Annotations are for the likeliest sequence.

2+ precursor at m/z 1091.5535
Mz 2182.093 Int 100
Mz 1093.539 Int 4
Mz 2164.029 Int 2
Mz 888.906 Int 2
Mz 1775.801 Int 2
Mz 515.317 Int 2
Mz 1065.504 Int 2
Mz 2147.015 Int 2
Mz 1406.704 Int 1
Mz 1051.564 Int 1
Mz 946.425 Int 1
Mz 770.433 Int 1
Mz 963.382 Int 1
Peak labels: {"2182.093": "p", "515.317": "y_5", "1406.704": "y_14", "1051.564": "y_11", "770.433": "y_8"}
Candidate sequences:
1) IPSFFPSPEEPPSPSAPSIAK [60%]

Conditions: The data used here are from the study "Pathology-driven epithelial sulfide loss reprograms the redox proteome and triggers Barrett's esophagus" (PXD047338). Derived from Homo sapiens. Sample conditions: material: esophageal biopsy. enzyme=trypsin. Instrument used: timsTOF Pro 2.